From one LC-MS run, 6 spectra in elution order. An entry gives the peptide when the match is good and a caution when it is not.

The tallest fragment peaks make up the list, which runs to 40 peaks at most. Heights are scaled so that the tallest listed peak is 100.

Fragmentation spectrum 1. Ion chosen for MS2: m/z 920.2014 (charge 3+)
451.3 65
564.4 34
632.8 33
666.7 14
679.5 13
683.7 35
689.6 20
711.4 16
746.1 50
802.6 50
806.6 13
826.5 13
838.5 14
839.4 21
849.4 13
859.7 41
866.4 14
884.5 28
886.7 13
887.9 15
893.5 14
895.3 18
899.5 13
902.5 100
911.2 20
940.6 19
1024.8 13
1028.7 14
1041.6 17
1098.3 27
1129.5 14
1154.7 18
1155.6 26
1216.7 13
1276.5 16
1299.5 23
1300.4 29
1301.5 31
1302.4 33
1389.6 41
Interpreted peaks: 451.3 (y1), 564.4 (y2), 679.5 (y3), 839.4 (y4), 940.6 (y5), 1041.6 (y6), 1155.6 (y7), 849.4 (y12++), 632.8 (b6++), 689.6 (b7++), 746.1 (b8++), 802.6 (b9++), 859.7 (b10++), 1098.3 (b14++), 1154.7 (b15++)
Best match: (tmtpro)-DLK(tmtpro)PSN(deam)LLLNTTC(cam)DLK(tmtpro)
Estimated probability: 45%
Lower-ranked matches: (tmtpro)-DLK(tmtpro)PSN(deam)LLINTTC(cam)DLK(tmtpro) (confidence 45%)
Leucine and isoleucine cannot be told apart here.

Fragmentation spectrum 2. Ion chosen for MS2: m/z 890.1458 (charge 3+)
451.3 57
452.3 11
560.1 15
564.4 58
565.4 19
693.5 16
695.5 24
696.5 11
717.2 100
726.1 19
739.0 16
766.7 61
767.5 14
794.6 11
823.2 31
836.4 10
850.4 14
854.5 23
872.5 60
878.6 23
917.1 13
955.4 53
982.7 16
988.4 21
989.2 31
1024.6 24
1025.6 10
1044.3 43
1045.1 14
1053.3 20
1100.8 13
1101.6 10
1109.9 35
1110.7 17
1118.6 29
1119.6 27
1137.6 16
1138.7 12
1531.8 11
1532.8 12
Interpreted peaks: 451.3 (y1), 564.4 (y2), 693.5 (y3), 794.6 (y4), 1024.6 (y6), 1137.6 (y7), 1118.6 (b7), 717.2 (b10++), 1531.8 (b11), 766.7 (b11++), 823.2 (b12++), 988.4 (b15++), 1053.3 (b16++), 1109.9 (b17++), 1532.8 (y11-H2O), 1044.3 (b16-H2O++), 1100.8 (b17-H2O++), 452.3 (y1 M+1), 565.4 (y2 M+1), 1025.6 (y6 M+1), 1138.7 (y7 M+1)
Best match: (tmtpro)-VENQEN(deam)VSNLVIDDTELK(tmtpro)
Estimated probability: 40%
Lower-ranked matches: (tmtpro)-VEN(deam)QENVSNLVIDDTELK(tmtpro) (confidence 40%); (tmtpro)-VENQ(deam)ENVSNLVIDDTELK(tmtpro) (confidence 5%)
Positional isomers that this scan does not fully resolve.

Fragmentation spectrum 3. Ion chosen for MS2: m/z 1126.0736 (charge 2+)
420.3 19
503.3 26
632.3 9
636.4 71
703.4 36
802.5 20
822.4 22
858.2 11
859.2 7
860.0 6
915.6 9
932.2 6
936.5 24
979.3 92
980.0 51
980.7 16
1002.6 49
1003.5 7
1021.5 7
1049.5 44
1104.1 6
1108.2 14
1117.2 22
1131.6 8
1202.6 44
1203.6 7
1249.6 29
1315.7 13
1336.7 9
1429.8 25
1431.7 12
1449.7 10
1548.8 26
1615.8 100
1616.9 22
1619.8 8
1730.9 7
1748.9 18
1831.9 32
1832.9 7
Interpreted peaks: 632.3 (y6), 703.4 (y7), 802.5 (y8), 915.6 (y9), 1002.6 (y10), 1131.6 (y11), 1202.6 (y12), 1315.7 (y13), 1429.8 (y14), 1615.8 (y16), 1831.9 (y18), 420.3 (b1), 636.4 (b3), 822.4 (b5), 936.5 (b6), 1049.5 (b7), 1249.6 (b9), 1336.7 (b10), 1449.7 (b11), 1548.8 (b12), 1619.8 (b13), 1748.9 (b14), 1431.7 (b11-H2O), 1021.5 (a7), 503.3 (y5 or b2-H2O), 1117.2 (precursor-H2O++), 1003.5 (y10 M+1), 1203.6 (y12 M+1), 1616.9 (y16 M+1), 1832.9 (y18 M+1)
Best match: (tmtpro)-DTN(deam)GENIAESLVAEGLASR
Estimated probability: 99%

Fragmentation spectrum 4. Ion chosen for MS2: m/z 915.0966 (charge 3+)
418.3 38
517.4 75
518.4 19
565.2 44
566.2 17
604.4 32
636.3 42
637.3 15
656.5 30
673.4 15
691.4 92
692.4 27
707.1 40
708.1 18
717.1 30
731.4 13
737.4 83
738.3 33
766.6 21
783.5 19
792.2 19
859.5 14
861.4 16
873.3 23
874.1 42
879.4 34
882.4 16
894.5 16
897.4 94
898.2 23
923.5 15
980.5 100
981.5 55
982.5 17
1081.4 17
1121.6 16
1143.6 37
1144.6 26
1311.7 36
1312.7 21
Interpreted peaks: 565.2 (y4), 636.3 (y5), 737.4 (y6), 923.5 (y7), 980.5 (y8), 1143.6 (y9), 717.1 (y12++), 766.6 (y13++), 418.3 (b1), 517.4 (b2), 604.4 (b3), 691.4 (b4), 1311.7 (b9), 707.1 (b10++), 882.4 (b13++), 673.4 (b4-H2O), 792.2 (b12-H2O++), 518.4 (b2 M+1), 566.2 (y4 M+1), 637.3 (y5 M+1), 692.4 (b4 M+1), 738.3 (y6 M+1), 981.5 (y8 M+1), 1144.6 (y9 M+1), 1312.7 (b9 M+1)
Best match: (tmtpro)-LVSSPC(cam)C(triox)IVTSTYGWTANM(ox)ER
Estimated probability: 85%

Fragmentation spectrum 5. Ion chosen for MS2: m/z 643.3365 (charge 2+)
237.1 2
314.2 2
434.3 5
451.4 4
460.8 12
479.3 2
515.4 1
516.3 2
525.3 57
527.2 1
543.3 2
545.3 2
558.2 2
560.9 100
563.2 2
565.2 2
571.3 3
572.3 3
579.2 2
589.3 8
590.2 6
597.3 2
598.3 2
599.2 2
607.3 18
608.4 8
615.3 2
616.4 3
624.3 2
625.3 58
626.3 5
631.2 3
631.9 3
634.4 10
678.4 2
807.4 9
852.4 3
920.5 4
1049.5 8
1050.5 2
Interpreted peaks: 237.1 (y2), 852.4 (y7), 434.3 (b1), 678.4 (b3), 807.4 (b4), 920.5 (b5), 1049.5 (b6), 634.4 (precursor-H2O++), 1050.5 (b6 M+1)
Best match: (tmtpro)-EPFELEAF
Estimated probability: 85%

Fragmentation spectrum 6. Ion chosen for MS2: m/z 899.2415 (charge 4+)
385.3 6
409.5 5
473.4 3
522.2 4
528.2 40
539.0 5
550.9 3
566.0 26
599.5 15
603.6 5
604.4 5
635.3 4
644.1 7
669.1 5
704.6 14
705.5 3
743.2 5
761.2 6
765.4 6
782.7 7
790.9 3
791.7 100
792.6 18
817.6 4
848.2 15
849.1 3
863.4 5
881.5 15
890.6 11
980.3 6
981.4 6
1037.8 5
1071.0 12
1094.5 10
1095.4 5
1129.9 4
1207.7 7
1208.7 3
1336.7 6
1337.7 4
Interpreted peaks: 385.3 (y3), 817.6 (y4), 409.5 (y4++), 566.0 (y7++), 644.1 (y8++), 743.2 (y10++), 791.7 (y11++), 848.2 (y12++), 980.3 (y14++), 1037.8 (y15++), 1129.9 (y17++), 635.3 (b4), 1207.7 (b10), 1336.7 (b11), 704.6 (b12++), 1071.0 (b25+++), 1094.5 (y16++ or b9), 1208.7 (b10 M+1), 1337.7 (b11 M+1)
Best match: (tmtpro)-DGSASGTTLLEALDC(triox)ILPPTRPTDK(tmtpro)PLR
Estimated probability: 85%

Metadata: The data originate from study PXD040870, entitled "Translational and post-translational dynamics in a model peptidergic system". Sample: Rattus norvegicus. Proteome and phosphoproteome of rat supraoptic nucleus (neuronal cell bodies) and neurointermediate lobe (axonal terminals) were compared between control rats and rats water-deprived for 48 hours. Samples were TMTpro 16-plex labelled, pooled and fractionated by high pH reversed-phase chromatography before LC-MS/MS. Sample conditions: strain: Sprague Dawley; material: supraoptic nucleus (neuronal cell bodies); group: treatments mixed within TMT plex: control and 48 h water deprivation; fraction: 13. Digested with trypsin. Instrument: Orbitrap Fusion Lumos (fragmentation by CID). Fragment m/z values are accurate only to about 0.5.